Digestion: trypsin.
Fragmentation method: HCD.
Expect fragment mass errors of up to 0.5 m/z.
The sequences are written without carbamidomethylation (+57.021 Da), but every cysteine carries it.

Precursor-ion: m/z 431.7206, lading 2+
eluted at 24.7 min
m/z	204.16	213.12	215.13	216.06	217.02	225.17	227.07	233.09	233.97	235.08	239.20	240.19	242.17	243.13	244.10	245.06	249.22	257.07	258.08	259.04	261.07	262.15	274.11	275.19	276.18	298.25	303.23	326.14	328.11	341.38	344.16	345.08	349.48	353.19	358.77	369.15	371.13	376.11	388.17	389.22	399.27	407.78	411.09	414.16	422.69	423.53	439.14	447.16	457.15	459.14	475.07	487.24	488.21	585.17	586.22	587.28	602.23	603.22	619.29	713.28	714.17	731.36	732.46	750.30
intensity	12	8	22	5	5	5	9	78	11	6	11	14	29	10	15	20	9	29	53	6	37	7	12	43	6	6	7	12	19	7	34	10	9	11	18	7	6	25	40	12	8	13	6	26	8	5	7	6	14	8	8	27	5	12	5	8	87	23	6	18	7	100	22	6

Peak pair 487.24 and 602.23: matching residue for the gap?
For a gap of 114.99, the match is aspartate (D), with residue mass 115.03.

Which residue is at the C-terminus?
It is lysine (K).

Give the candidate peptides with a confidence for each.
* MEDVLQK - 98%

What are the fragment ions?
y6 (731.36), y5 (602.23), a2 (233.09), y2 (275.19), y3 (388.17), b2 (261.07), y2-H2O (257.07), y4 (487.24), b3 (376.11), y5 isotope (603.22), y6 isotope (732.46), b4-H2O (457.15), y3 isotope (389.22), precursor-H2O^2 (422.69), b4 (475.07), a4 (447.16), y3-NH3 (371.13), y4 isotope (488.21)

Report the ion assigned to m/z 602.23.
The ion y5 accounts for m/z 602.23: the last 5 residues (DVLQK), charge 1+.

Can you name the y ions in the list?
y2, y3, y4, y5 and y6.

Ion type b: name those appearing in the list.
b2, b3 and b4.